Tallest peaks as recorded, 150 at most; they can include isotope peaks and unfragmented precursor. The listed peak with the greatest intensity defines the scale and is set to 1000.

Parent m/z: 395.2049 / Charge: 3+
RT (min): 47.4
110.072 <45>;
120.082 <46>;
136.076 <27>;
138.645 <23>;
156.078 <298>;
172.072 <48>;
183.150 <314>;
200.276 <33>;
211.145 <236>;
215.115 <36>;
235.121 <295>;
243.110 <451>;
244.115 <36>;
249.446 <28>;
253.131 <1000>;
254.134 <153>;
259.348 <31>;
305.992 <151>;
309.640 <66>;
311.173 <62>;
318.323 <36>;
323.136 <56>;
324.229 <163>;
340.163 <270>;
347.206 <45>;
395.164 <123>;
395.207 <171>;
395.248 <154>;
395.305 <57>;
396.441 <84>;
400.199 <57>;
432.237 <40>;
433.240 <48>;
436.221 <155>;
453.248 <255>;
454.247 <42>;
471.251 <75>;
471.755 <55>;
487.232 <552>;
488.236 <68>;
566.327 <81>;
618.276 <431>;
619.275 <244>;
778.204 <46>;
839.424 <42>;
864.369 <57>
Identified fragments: 156.078 (y1 +H) | 253.131 (y2 +P) | 400.199 (y3 +F) | 487.232 (y4 +S) | 618.276 (y5 +M) | 309.640 (y5++) | 471.251 (y8++ +PII) | 172.072 (b2 +NG) | 243.110 (b3 +A) | 340.163 (b4 +P) | 453.248 (b5 +I) | 566.327 (b6 +I) | 235.121 (y2-H2O) | 323.136 (b4-NH3) | 436.221 (b5-NH3) | 215.115 (a3) | 395.207 (prec+++) | 183.150 (int PI-CO) | 211.145 (int PI) | 324.229 (int PII) | 110.072 (imm. H) | 120.082 (imm. F) | 244.115 (b3 iso1) | 254.134 (y2 iso1) | 454.247 (b5 iso1) | 471.755 (y8++ iso1) | 488.236 (y4 iso1) | 619.275 (y5 iso1)
Peptide matches:
- NGAPIIMSFPH: 99%
Chemical formula: C54H82N14O14S
Precursor mass error: +6.2 ppm
Intensity explained: 84%
Cleavages seen: 9 of 10
Protein: Lysosome membrane protein 2 (SCARB2, Q14108)
Location: 331-341
Observed mass: 1182.593 Da

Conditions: In terms of species, the sample is from Homo sapiens. MS2 fragmentation method: HCD.